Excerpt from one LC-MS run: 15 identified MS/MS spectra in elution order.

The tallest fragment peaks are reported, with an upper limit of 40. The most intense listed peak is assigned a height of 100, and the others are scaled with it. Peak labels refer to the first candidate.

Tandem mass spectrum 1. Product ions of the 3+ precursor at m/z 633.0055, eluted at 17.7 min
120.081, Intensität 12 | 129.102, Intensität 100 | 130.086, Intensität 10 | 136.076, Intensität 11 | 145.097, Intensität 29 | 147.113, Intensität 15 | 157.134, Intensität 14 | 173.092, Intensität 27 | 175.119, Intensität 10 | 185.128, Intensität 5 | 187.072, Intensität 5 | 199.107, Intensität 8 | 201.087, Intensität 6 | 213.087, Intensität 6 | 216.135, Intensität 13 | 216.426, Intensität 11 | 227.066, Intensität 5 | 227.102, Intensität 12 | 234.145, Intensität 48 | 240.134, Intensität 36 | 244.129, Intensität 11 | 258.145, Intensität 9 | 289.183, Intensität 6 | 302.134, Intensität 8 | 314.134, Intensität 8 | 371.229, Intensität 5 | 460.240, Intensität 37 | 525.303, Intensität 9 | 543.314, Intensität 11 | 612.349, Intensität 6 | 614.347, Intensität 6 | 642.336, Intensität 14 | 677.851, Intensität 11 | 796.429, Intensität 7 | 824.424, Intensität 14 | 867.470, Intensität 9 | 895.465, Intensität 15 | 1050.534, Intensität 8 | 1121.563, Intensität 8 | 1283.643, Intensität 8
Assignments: 129.102 is y_1-H2O, 234.145 is y_2, 460.240 is y_4, 240.134 is int. EK-H2O, 145.097 is a_2, 173.092 is b_2, 147.113 is y_1, 157.134 is int. IA-CO, 642.336 is y_12^2+, 216.135 is y_2-H2O, 227.102 is int. PE, 677.851 is y_13^2+, 543.314 is b_5, 130.086 is y_1-NH3, 525.303 is b_5-H2O, 258.145 is int. EK, 199.107 is int. PE-CO, 302.134 is b_3, 314.134 is int. PES, 201.087 is int. AE, 213.087 is int. PD, 614.347 is b_6, 185.128 is int. IA, 371.229 is int. EKI, 187.072 is int. DA
Rank 1: TAEKIAPDASRSPIPESK (very likely)

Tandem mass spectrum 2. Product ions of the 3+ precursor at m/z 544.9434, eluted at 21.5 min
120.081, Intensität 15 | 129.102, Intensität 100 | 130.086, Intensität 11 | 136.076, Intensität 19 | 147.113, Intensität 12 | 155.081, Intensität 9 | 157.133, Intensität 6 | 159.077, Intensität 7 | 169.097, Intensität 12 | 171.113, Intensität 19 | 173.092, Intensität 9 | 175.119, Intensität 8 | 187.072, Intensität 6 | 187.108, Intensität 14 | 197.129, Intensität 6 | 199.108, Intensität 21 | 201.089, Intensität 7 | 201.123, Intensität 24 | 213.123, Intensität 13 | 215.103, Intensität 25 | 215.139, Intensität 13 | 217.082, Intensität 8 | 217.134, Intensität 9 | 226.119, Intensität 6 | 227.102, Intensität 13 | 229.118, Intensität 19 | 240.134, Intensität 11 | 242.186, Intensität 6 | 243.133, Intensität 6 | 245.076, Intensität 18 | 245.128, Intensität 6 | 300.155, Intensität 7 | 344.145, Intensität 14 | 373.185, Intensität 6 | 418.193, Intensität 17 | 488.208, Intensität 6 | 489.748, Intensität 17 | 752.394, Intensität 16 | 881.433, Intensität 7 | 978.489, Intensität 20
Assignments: 129.102 is y_1-H2O, 215.103 is b_2, 978.489 is y_9, 136.076 is Y immonium, 489.748 is y_9^2+, 187.108 is a_2, 344.145 is b_3, 147.113 is y_1, 130.086 is y_1-NH3, 881.433 is b_8
Rank 1: VDELPTPEGGAEKYK (very likely)

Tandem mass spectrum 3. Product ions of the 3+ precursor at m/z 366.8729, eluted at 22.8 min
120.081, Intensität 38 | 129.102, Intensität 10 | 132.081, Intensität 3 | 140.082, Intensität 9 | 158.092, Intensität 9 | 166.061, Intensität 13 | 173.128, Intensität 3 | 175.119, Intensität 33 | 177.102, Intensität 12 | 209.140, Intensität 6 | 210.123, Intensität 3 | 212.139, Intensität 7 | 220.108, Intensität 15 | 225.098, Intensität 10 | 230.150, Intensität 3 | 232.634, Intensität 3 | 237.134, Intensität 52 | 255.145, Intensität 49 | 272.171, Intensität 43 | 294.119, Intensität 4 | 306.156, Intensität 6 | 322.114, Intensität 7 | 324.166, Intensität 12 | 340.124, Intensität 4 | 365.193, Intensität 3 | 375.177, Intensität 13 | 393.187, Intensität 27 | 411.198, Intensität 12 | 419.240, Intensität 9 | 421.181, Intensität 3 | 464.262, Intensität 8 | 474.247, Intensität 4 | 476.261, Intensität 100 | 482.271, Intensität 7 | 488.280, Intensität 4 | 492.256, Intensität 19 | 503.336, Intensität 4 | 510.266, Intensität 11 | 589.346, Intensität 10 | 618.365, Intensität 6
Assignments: 476.261 is y_4, 237.134 is b_2, 255.145 is y_2-NH3, 272.171 is y_2, 120.081 is F immonium, 175.119 is y_1, 393.187 is b_4-H2O, 492.256 is b_5-H2O, 411.198 is b_4, 324.166 is b_3, 510.266 is b_5, 589.346 is y_5, 225.098 is int. HS, 419.240 is y_3, 158.092 is y_1-NH3, 482.271 is a_5, 209.140 is a_2, 306.156 is b_3-H2O, 210.123 is y_3^2+
Rank 1: VHSSVLGFPR (near certain)

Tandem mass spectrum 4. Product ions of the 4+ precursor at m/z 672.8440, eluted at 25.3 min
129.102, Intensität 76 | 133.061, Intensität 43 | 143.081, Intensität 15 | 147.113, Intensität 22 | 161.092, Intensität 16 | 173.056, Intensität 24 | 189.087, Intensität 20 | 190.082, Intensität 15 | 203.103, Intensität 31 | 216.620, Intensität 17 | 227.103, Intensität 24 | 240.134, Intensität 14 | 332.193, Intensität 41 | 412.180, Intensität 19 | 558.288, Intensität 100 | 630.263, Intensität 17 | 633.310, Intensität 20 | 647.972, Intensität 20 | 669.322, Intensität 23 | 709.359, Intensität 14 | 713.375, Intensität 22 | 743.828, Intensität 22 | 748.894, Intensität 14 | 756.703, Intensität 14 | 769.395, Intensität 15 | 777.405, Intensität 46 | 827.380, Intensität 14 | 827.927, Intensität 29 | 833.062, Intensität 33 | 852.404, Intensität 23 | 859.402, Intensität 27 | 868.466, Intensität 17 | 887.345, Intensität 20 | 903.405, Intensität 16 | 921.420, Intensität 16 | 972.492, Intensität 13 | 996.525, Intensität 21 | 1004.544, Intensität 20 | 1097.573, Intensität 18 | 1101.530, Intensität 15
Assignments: 558.288 is y_5, 129.102 is y_1-H2O, 777.405 is y_16^2+, 332.193 is y_3, 827.927 is y_17^2+, 669.322 is y_6-NH3, 713.375 is y_14^2+, 147.113 is y_1, 189.087 is b_2, 412.180 is int. QPEG, 161.092 is a_2, 921.420 is b_9, 903.405 is b_9-H2O, 748.894 is y_15^2+
Rank 1: STTEKASESLTGAGDRIAGAVQPEGQK (very likely)

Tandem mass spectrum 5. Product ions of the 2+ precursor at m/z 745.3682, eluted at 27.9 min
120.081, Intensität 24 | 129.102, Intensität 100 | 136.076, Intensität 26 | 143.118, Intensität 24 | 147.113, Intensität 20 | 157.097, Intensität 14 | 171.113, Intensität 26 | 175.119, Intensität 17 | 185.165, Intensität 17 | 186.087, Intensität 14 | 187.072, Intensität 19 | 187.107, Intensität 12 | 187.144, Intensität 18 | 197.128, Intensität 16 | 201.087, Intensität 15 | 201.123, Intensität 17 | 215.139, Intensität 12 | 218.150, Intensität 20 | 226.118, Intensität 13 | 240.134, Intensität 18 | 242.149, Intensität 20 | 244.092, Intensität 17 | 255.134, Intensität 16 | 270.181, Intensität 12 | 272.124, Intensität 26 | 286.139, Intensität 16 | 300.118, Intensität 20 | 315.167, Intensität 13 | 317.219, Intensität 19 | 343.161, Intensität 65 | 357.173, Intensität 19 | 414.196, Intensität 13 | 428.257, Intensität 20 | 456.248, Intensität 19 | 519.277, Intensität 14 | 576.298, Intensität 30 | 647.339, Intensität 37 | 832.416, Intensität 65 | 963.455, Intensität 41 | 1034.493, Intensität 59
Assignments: 129.102 is y_1-H2O, 343.161 is b_4, 832.416 is y_9, 1034.493 is y_11, 963.455 is y_10, 647.339 is y_7, 576.298 is y_6, 171.113 is int. GI, 272.124 is int. DVG, 143.118 is int. GI-CO, 218.150 is y_2, 242.149 is int. GIA, 147.113 is y_1, 187.072 is b_2, 456.248 is b_5, 317.219 is y_3, 201.123 is y_2-NH3, 286.139 is b_3, 186.087 is int. GQ, 519.277 is y_5, 157.097 is int. VG, 315.167 is a_4, 270.181 is int. VGI
Rank 1: ADVGIAMGQAGSDVAK (near certain)

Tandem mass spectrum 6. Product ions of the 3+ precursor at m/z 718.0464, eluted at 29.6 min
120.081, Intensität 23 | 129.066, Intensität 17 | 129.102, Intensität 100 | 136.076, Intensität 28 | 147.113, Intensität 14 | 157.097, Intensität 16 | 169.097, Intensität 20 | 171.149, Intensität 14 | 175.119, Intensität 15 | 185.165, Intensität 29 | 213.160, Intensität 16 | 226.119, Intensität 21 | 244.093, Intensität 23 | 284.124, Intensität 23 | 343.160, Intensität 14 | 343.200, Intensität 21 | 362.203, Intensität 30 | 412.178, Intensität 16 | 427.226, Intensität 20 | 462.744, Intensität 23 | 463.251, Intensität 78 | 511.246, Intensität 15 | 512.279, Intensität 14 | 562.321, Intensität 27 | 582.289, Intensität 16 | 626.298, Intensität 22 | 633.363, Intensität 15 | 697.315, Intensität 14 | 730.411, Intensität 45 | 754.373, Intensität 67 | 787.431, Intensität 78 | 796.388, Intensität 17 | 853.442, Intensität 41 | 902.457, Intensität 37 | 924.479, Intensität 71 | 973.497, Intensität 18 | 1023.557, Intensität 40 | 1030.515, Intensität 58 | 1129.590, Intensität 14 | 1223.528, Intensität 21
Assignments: 129.102 is y_1-H2O, 787.431 is y_9, 463.251 is y_5, 924.479 is b_9, 754.373 is b_7, 1030.515 is y_12, 730.411 is y_8, 853.442 is b_8, 1023.557 is b_10, 902.457 is y_10, 362.203 is y_4, 562.321 is y_6, 244.093 is int. DQ, 462.744 is b_9^2+, 284.124 is int. DPA, 343.200 is b_3, 226.119 is int. GPA, 427.226 is b_8^2+, 169.097 is int. PA, 973.497 is y_11, 129.066 is int. GA, 582.289 is int. PADQVA, 157.097 is int. VG, 633.363 is y_7, 147.113 is y_1, 512.279 is b_10^2+, 1129.590 is y_13, 343.160 is int. DQV
Rank 1: KVDPADQVAVVGADGPAVTSGAK (near certain)

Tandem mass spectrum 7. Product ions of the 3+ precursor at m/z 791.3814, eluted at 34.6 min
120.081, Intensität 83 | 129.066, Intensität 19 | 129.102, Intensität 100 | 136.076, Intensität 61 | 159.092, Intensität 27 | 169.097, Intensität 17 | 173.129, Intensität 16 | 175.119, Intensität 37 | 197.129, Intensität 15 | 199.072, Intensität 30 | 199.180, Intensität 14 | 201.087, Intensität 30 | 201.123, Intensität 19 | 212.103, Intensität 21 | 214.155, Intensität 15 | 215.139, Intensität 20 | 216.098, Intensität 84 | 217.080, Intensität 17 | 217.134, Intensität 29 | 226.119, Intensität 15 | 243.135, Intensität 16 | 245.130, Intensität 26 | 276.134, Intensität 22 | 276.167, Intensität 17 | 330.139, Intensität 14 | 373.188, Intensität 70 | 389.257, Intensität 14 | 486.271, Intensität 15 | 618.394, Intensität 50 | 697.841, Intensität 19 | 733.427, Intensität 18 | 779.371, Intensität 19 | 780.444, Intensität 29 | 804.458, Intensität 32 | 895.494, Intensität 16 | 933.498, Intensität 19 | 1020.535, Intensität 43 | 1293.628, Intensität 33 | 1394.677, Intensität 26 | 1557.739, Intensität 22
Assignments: 216.098 is b_2, 120.081 is F immonium, 373.188 is int. PFQ, 136.076 is Y immonium, 618.394 is y_5, 1020.535 is y_9, 175.119 is y_1, 1293.628 is y_12, 804.458 is y_7, 199.072 is b_2-NH3, 201.087 is int. EA, 217.134 is int. PF-CO, 1394.677 is y_13, 245.130 is int. PF, 276.134 is int. FQ, 1557.739 is y_14, 212.103 is int. NP, 215.139 is int. IT, 933.498 is y_8, 697.841 is y_13^2+, 779.371 is y_14^2+, 733.427 is y_6, 217.080 is int. SE, 276.167 is y_2, 197.129 is int. IT-H2O, 486.271 is int. PFQI, 330.139 is b_3
Rank 1: TNNPFQIYTGSESEADTKITR (near certain)

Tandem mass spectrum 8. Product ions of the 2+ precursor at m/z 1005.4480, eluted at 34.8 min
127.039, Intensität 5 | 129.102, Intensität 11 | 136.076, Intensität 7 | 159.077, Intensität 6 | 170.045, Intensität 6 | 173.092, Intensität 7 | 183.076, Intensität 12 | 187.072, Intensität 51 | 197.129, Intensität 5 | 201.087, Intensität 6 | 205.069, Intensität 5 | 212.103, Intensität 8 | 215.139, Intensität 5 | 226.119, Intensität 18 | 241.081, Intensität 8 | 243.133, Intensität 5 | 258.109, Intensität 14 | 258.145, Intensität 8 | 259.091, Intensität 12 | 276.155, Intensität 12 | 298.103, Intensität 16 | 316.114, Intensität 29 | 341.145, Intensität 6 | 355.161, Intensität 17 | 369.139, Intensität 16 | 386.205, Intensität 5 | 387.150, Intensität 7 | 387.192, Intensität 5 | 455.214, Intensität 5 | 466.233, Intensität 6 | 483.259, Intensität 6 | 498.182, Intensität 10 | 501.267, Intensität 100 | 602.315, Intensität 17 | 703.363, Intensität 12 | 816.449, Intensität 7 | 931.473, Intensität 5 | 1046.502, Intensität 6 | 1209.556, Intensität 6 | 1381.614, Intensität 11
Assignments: 501.267 is y_4, 187.072 is int. GE, 316.114 is int. GEE, 226.119 is int. PQ, 602.315 is y_5, 355.161 is int. PQE, 298.103 is int. GEE-H2O, 369.139 is b_4-H2O, 258.109 is b_3, 259.091 is int. EE, 183.076 is b_2-H2O, 276.155 is y_2, 703.363 is y_6, 1381.614 is y_12, 129.102 is y_1-H2O, 498.182 is b_5-H2O, 258.145 is y_2-H2O, 241.081 is int. EE-H2O, 136.076 is Y immonium, 816.449 is y_7, 173.092 is a_2, 387.150 is b_4, 201.087 is b_2, 159.077 is int. GE-CO, 483.259 is y_4-H2O, 1209.556 is y_10, 1046.502 is y_9, 931.473 is y_8, 215.139 is int. LT, 386.205 is y_3-H2O, 243.133 is int. EL, 197.129 is int. LT-H2O, 387.192 is y_3-NH3
Rank 1: EAGEELGDYDDLTTPQEK (near certain)

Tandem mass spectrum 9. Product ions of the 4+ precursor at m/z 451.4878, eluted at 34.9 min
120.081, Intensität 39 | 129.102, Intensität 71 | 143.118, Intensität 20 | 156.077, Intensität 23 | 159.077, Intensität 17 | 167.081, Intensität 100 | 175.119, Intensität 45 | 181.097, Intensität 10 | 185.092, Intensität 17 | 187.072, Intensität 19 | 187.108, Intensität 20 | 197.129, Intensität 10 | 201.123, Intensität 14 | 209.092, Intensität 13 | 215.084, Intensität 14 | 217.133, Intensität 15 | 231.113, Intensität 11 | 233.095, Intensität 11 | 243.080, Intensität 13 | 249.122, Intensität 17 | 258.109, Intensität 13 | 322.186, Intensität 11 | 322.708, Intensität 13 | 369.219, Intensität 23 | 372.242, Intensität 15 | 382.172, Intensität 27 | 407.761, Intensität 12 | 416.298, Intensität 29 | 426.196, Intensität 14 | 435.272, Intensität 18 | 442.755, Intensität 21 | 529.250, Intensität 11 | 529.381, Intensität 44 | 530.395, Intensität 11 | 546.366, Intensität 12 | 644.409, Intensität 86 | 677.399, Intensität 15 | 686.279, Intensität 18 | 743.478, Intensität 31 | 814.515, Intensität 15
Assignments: 644.409 is y_5, 175.119 is y_1, 529.381 is y_4, 743.478 is y_6, 416.298 is y_3, 686.279 is b_6-H2O, 372.242 is y_6^2+, 814.515 is y_7, 258.109 is int. DAA, 322.708 is y_5^2+, 243.080 is b_2-H2O, 407.761 is y_7^2+, 233.095 is a_2
Rank 1: EMEAKDVDAAVDLLKR (very likely)

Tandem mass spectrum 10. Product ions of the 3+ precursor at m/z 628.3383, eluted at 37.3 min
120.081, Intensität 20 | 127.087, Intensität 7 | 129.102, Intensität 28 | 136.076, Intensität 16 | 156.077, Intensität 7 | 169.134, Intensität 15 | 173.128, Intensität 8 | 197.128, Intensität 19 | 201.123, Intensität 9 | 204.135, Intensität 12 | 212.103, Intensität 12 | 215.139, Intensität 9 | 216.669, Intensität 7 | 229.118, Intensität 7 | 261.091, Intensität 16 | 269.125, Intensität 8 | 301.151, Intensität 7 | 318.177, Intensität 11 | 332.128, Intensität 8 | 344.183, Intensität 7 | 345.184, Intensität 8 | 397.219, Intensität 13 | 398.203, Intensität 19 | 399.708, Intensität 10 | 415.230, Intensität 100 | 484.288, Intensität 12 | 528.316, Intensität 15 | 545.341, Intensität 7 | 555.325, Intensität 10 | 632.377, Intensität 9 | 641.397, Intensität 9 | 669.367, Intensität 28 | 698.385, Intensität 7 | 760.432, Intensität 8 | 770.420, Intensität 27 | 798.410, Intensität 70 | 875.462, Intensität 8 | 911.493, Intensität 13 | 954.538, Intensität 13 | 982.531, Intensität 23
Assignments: 415.230 is y_4, 798.410 is b_7, 669.367 is b_6, 129.102 is y_1-H2O, 770.420 is a_7, 982.531 is b_9, 120.081 is b_2-NH3^2+, 398.203 is y_4-NH3, 261.091 is int. ME, 528.316 is y_5, 911.493 is b_8, 954.538 is a_9, 397.219 is y_4-H2O, 212.103 is int. PN, 204.135 is y_2, 484.288 is b_4, 318.177 is y_3, 399.708 is b_7^2+, 555.325 is b_5, 641.397 is y_6, 201.123 is int. VE-CO, 332.128 is int. AME, 269.125 is int. PNG, 229.118 is int. VE, 301.151 is y_3-NH3
Rank 1: RVVEANELAMEIIPNGK (near certain)

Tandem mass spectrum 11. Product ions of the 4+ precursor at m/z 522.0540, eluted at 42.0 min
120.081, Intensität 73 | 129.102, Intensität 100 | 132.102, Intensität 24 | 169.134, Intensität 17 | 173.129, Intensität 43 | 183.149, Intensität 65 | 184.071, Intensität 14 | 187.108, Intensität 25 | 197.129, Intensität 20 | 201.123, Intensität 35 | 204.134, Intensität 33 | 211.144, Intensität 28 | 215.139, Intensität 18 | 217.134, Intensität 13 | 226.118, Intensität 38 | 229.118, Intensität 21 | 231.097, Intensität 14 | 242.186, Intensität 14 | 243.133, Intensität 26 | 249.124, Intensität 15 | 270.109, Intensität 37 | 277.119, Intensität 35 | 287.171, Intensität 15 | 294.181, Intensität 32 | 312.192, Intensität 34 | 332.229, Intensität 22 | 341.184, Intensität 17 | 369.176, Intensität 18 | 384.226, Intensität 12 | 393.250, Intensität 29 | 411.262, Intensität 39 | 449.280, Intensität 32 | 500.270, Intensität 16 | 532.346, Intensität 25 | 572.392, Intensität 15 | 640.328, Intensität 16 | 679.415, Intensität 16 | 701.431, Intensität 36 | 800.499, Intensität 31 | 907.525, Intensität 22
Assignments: 129.102 is y_1-H2O, 120.081 is F immonium, 183.149 is a_2, 411.262 is b_4, 312.192 is b_3, 204.134 is y_2, 294.181 is b_3-H2O, 393.250 is b_4-H2O, 211.144 is b_2, 532.346 is y_5, 187.108 is y_2-NH3, 907.525 is y_8, 332.229 is y_3, 679.415 is y_6, 640.328 is int. PQATEL
Rank 1: PITVPQATELKDLFSLKGK (very likely)

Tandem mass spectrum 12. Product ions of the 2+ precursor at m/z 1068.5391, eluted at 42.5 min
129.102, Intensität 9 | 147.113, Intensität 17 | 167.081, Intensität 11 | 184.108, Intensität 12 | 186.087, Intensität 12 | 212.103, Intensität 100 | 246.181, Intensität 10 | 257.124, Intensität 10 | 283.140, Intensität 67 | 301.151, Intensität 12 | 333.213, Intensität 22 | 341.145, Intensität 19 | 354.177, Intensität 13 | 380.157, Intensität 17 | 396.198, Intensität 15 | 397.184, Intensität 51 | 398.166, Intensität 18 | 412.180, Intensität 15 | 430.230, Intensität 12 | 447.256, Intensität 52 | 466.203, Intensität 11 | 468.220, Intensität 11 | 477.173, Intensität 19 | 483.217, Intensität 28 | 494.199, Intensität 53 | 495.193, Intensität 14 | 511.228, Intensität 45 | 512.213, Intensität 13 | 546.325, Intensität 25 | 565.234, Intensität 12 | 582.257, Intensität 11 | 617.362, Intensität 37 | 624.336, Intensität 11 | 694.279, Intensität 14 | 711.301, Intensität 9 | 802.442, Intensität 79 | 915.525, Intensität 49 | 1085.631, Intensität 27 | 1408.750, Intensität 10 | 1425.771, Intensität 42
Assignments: 212.103 is int. PN, 802.442 is y_8, 283.140 is int. APN, 447.256 is y_4, 397.184 is int. PNAN, 915.525 is y_9, 511.228 is int. PNANN, 1425.771 is y_14, 617.362 is y_6, 483.217 is b_5, 1085.631 is y_11, 546.325 is y_5, 333.213 is y_3, 341.145 is int. PNE, 398.166 is int. PNEG, 147.113 is y_1, 412.180 is b_4, 694.279 is b_7-NH3, 354.177 is int. APNA, 184.108 is int. PN-CO, 430.230 is y_4-NH3, 186.087 is int. NA, 301.151 is int. VNS, 624.336 is int. PNEGII, 246.181 is y_2, 257.124 is int. GQA, 1408.750 is y_14-NH3, 711.301 is b_7, 129.102 is y_1-H2O
Rank 1: [Acetyl]-SAPNANNPNEGIIGQAVNSVK (near certain)

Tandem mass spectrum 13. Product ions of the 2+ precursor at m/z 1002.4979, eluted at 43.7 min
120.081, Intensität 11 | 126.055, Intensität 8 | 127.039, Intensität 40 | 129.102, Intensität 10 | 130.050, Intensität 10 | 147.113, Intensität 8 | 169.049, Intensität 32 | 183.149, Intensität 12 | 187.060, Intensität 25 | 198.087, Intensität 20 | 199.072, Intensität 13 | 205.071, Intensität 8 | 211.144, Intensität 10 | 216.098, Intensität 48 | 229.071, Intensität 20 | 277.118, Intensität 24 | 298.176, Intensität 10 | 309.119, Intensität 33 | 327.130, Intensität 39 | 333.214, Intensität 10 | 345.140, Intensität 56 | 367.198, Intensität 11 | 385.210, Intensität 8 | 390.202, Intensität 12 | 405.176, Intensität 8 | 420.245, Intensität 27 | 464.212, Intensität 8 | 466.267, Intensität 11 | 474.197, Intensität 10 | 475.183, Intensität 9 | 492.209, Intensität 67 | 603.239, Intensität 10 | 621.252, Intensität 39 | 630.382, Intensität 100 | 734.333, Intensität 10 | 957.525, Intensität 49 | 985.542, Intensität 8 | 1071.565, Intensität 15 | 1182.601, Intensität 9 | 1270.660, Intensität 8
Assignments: 630.382 is y_6, 492.209 is b_4, 345.140 is b_3, 957.525 is y_9, 216.098 is int. SQ, 327.130 is b_3-H2O, 621.252 is b_5, 420.245 is y_4, 277.118 is int. FE, 198.087 is int. SQ-H2O, 1071.565 is y_10, 199.072 is b_2-H2O, 390.202 is int. FEL, 183.149 is int. PI-CO, 120.081 is F immonium, 734.333 is b_6, 474.197 is b_4-H2O, 211.144 is int. PI, 129.102 is y_1-H2O, 333.214 is y_3, 130.050 is b_1, 298.176 is int. PIS, 603.239 is b_5-H2O, 1182.601 is y_11-NH3, 475.183 is b_4-NH3, 147.113 is y_1, 464.212 is a_4, 1270.660 is y_12, 405.176 is int. QFE, 385.210 is int. PISS
Rank 1: [Acetyl]-SSQFELAQNPTEPISSVK (near certain)

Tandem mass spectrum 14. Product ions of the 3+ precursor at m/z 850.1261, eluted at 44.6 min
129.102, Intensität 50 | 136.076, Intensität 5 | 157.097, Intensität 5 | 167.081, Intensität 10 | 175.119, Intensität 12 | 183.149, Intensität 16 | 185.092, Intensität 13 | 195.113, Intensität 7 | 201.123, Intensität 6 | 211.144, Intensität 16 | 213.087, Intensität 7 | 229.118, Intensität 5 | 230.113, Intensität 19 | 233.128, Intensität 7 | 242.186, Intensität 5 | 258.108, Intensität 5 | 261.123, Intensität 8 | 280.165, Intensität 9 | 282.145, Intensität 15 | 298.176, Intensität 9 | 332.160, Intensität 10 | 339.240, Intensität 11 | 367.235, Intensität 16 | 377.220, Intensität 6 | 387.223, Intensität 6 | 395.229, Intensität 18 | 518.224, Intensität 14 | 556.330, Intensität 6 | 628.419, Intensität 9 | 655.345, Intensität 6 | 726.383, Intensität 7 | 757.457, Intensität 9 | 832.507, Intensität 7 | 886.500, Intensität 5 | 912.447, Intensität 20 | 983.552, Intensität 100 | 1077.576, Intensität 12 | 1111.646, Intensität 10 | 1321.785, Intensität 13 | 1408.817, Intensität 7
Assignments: 983.552 is y_8, 912.447 is b_9, 395.229 is b_4, 367.235 is a_4, 183.149 is int. LP-CO, 211.144 is int. LP, 282.145 is b_3, 518.224 is int. PYAAD, 185.092 is int. PS, 1321.785 is y_11, 175.119 is y_1, 1077.576 is y_19^2+, 339.240 is int. PLK, 167.081 is int. PS-H2O, 332.160 is int. PYA, 1111.646 is y_9, 757.457 is y_6, 298.176 is int. PSL, 280.165 is int. PSL-H2O, 628.419 is y_5, 261.123 is int. PY, 195.113 is b_2, 233.128 is int. PY-CO, 726.383 is b_7, 1408.817 is y_12, 201.123 is int. SL, 556.330 is y_9^2+, 377.220 is b_4-H2O, 655.345 is b_6, 157.097 is int. PS-CO, 886.500 is y_7, 258.108 is int. AAD, 136.076 is Y immonium, 242.186 is int. LK, 229.118 is int. VE
Rank 1: PPSLPYAADVESPLKPEELQVLR (near certain)

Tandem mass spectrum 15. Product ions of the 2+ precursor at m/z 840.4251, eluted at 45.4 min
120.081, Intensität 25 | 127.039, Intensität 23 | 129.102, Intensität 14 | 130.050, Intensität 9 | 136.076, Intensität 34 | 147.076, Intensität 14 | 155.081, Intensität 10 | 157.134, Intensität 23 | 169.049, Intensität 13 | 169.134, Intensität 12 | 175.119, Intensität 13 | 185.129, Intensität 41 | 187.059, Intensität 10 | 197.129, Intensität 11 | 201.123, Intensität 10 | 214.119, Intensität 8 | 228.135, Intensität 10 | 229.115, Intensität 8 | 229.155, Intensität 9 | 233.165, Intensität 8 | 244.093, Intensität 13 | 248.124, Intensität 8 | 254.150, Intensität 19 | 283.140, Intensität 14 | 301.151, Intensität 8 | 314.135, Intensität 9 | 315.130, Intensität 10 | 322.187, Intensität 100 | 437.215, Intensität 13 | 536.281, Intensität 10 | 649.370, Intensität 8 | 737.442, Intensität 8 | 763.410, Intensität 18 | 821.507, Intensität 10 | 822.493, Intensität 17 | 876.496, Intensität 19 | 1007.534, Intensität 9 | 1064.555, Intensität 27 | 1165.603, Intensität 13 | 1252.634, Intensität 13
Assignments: 322.187 is y_2, 185.129 is b_2, 1064.555 is y_9, 120.081 is F immonium, 157.134 is a_2, 876.496 is y_7, 763.410 is y_6, 1252.634 is y_11, 1165.603 is y_10, 244.093 is int. AGD, 175.119 is y_1, 437.215 is y_3, 536.281 is y_4, 315.130 is int. AAGD, 228.135 is int. LN, 1007.534 is y_8, 649.370 is y_5
Rank 1: IAAGDSTGMLNIVDFR (near certain)

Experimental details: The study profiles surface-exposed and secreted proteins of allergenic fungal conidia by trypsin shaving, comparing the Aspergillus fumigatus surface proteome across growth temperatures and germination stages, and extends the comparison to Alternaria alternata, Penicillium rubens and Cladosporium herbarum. Sample conditions: organism: Alternaria alternata; material: resting conidia. The proteins underwent trypsin digestion. Instrument for these spectra: Q Exactive.